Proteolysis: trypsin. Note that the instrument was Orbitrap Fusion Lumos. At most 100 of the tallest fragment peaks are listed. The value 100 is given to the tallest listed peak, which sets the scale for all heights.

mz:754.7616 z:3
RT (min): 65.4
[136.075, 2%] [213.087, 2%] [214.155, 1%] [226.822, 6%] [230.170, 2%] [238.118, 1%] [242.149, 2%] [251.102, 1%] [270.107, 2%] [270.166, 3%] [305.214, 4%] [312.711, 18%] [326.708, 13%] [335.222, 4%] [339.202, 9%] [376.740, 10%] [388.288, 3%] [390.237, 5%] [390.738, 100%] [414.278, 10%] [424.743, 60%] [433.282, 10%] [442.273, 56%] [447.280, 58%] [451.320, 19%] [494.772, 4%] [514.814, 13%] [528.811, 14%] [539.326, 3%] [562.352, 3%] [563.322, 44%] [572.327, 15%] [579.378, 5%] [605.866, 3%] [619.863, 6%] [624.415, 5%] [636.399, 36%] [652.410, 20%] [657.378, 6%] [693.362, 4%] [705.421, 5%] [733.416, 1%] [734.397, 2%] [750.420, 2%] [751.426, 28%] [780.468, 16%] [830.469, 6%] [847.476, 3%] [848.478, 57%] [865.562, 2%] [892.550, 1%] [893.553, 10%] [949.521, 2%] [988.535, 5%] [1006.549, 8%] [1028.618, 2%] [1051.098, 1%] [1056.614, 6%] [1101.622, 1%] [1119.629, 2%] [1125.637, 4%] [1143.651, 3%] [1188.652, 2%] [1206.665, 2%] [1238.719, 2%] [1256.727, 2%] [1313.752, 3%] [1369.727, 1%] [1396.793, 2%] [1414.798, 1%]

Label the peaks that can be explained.
ion	m/z
immonium Y	136.075
int PN(+0.98)	213.087
int LQ-CO	214.155
int LQ	242.149
int YS	251.102
int PN(+0.98)G	270.107
b2++	270.166
cleaved tag	305.214
b3++	326.708
int PLQ	339.202
b4++	390.738
a1+	414.278
y5++	424.743
b1+	442.273
b5++	447.280
y1+	451.320
y7-H2O++	494.772
b6++	528.811
b2+	539.326
y2-NH3+	562.352
b7-H2O++	563.322
b7++	572.327
y2+	579.378
b8-H2O++	619.863
a3+	624.415
y3+	636.399
b3+	652.410
b9++	657.378
y4-H2O+	733.416
y4-NH3+	734.397
y4+	751.426
b4+	780.468
y5+	848.478
a5+	865.562
b5+	893.553
y6+	949.521
y7-H2O+	988.535
y7+	1006.549
a6+	1028.618
b6+	1056.614
y8-H2O+	1101.622
y8+	1119.629
b7-H2O+	1125.637
b7+	1143.651
y9-H2O+	1188.652
y9+	1206.665
b8-H2O+	1238.719
b8+	1256.727
b9+	1313.752
y10+	1369.727
b10-H2O+	1396.793
b10+	1414.798

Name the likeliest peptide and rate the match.
(+304.21)-HPLQLYSLGTPN(+0.98)GQK(+304.21) (prob. 0.99)

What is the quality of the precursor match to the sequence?
-1.6 ppm, based on a calculated m/z of 754.7628.